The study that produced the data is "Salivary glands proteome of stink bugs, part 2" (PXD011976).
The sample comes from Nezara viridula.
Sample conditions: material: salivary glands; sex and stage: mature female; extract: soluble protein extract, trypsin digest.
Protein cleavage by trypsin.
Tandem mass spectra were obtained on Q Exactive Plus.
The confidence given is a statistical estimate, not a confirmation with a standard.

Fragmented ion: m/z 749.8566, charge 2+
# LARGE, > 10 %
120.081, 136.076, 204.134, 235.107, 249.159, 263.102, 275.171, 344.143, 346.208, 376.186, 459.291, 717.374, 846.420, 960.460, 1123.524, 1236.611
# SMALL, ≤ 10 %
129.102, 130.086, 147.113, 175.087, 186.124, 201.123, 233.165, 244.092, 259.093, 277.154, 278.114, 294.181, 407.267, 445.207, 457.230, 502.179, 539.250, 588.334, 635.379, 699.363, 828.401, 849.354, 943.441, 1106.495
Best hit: DFIYNEEELAAGK
Confidence in the match: firm
Competing matches: -
Chemical formula: C67H99N15O24
Monoisotopic mass: 1497.6987 Da
Precursor mass error: -0.1 ppm
Matched intensity: 92%
Bonds covered: 11 of 12
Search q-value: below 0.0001
Species: Nezara viridula
Measured neutral mass: 1497.699 Da
Fragment matches: 263.102 is b2 | 235.107 is a2 | 1123.524 is y10 | 960.460 is y9 | 376.186 is b3 | 346.208 is y4 | 275.171 is y3 | 204.134 is y2 | 136.076 is immonium Y | 846.420 is y8 | 249.159 is internal IY-CO | 459.291 is y5 | 120.081 is immonium F | 717.374 is y7 | 1236.611 is y11 | 588.334 is y6 | 129.102 is y1-H2O | 147.113 is y1 | 278.114 is internal YN | 1106.495 is y10-NH3 | 502.179 is internal NEEE | 277.154 is internal IY | 943.441 is y9-NH3 | 244.092 is internal NE | 828.401 is y8-H2O | 130.086 is y1-NH3 | 539.250 is b4 | 699.363 is y7-H2O | 186.124 is y2-H2O | 259.093 is internal EE